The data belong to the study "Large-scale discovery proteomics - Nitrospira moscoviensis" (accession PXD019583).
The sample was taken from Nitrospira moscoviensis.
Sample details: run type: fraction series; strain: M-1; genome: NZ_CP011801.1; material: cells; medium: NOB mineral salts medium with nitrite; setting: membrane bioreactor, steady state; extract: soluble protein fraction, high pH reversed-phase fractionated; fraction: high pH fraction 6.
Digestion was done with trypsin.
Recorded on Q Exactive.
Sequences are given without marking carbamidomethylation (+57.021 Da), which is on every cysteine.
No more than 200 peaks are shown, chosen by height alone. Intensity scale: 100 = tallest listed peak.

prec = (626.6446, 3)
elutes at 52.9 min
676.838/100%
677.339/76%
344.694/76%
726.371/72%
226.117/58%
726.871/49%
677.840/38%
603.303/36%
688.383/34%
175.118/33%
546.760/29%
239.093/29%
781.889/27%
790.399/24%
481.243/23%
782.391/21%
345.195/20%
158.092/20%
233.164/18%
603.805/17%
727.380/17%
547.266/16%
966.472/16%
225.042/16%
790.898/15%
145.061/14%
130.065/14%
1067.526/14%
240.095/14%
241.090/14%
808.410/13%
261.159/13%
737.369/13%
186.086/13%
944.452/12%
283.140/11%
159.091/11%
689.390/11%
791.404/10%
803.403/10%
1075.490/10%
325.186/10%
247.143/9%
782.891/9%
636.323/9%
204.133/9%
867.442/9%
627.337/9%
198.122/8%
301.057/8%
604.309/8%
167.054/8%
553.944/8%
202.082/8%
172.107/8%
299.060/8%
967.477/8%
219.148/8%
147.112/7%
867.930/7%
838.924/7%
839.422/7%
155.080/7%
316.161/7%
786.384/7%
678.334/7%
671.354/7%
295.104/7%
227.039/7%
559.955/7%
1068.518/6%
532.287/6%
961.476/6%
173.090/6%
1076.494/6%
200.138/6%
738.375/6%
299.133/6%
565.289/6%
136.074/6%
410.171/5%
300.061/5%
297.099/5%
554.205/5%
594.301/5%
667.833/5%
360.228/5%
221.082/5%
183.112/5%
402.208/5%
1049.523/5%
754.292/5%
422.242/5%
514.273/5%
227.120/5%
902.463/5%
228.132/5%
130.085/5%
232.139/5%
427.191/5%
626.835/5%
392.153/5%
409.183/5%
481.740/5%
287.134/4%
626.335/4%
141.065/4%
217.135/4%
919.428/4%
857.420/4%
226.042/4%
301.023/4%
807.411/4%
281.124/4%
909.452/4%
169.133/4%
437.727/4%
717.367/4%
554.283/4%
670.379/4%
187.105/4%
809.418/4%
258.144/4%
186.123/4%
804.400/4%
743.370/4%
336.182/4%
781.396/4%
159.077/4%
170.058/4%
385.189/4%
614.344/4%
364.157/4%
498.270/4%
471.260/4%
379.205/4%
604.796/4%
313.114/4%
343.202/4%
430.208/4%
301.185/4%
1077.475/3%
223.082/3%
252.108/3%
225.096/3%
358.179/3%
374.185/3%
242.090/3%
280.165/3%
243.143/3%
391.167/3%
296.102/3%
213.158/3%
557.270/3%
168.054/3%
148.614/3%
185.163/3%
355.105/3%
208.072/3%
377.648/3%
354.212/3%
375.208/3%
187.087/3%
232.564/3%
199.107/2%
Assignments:
141.07 int(SA-18)
145.06 b2
155.08 int(GP)
158.09 y1-17
159.08 int(SA)
175.12 y1
198.12 int(PQ-28)
200.14 int(QV-28)
202.08 b3
219.15 int(VF-28)
226.12 int(PQ)
227.12 int(PQ) isotope
228.13 int(QV)
233.16 int(FL-28)
247.14 int(VF)
261.16 int(FL)
281.12 b4-18
283.14 int(GPQ)
299.13 b4
325.19 int(PQV)
336.18 y6-17^2+
344.69 y6^2+
345.20 y6^2+ isotope
360.23 int(VFL)
402.21 y7^2+
409.18 b5-18
427.19 b5
437.73 y8^2+
481.24 y9^2+
546.76 y10^2+
547.27 y10^2+ isotope
594.30 y11-18^2+
603.30 y11^2+
603.81 y11^2+ isotope
604.31 y11^2+ 2nd isotope
667.83 y12-18^2+
671.35 y6-17
676.84 y12^2+
677.34 y12^2+ isotope
677.84 y12^2+ 2nd isotope
688.38 y6
689.39 y6 isotope
717.37 y13-18^2+
726.37 y13^2+
726.87 y13^2+ isotope
727.38 y13^2+ 2nd isotope
781.40 y14-18^2+
781.89 y14-17^2+
782.39 y14-17^2+ isotope
782.89 y14-17^2+ 2nd isotope
786.38 y7-17
790.40 y14^2+
790.90 y14^2+ isotope
791.40 y14^2+ 2nd isotope
803.40 y7
804.40 y7 isotope
838.92 y15^2+
839.42 y15^2+ isotope
857.42 y8-17
867.44 y16^2+
944.45 y9-17
961.48 y9
1075.49 y10-17
1076.49 y10-17 isotope
Candidate sequences:
1. SGGPQVFLMSADGSNVRR 99%
Modified residues: none
Molecular formula: C78H128N26O26S
Monoisotopic mass: 1876.9214 Da
Precursor error: -5.0 ppm
Intensity explained: 65%
Backbone bonds with an ion: 12 of 17
Taxon: Nitrospira moscoviensis
Measured neutral mass: 1876.912 Da
Order not shown by the fragments: S1-G2, G13-R17